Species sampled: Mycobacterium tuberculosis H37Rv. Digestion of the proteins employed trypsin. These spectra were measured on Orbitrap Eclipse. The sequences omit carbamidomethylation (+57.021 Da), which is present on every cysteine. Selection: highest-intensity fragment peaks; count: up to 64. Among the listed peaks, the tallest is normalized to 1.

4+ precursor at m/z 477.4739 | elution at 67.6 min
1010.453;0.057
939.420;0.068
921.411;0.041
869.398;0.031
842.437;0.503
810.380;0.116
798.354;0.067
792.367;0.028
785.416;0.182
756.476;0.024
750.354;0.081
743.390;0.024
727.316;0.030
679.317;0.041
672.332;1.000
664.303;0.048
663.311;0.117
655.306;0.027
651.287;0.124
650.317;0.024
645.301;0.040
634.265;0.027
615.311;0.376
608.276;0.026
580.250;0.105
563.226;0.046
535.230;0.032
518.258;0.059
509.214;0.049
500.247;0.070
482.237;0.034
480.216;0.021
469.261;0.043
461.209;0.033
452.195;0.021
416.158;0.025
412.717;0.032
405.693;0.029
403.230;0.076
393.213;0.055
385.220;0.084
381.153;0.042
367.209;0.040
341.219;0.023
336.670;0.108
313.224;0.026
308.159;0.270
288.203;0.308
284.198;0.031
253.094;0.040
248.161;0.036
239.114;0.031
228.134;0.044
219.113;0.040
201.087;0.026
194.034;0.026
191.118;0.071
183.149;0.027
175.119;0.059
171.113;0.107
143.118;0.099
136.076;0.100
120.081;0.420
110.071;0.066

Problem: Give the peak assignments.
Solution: y2 +TK (248.161), y3 +H (385.220), y4 +D (500.247), y5 +Y (663.311), y6 +F (810.380), y6++ (405.693), y7 +E (939.420), y8 +A (1010.453), b2 +VA (171.113), b3 +G (228.134), b5 +HD (480.216), b6 +Q (608.276), b7 +A (679.317), b8 +A (750.354), y3-H2O (367.209), y4-H2O (482.237), y5-H2O (645.301), y6-H2O (792.367), y7-H2O (921.411), y7-H2O++ (461.209), a2 (143.118), internal HDQ (381.153), internal YDH (416.158), internal FYDH (563.226), immonium H (110.071), immonium F (120.081), immonium Y (136.076)

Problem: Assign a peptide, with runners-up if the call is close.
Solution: VAGHDQAAFAEFYDHTK
Confidence: 99%
Likely co-fragmented peptide: LGLGPDDLR/2 at m/z 478.26, with y1 (175.119), b3 (284.198), y2 (288.203), b4 (341.219), y3 (403.230), y4 (518.258), y5 (615.311), y6 (672.332), y7 (785.416), y8 (842.437)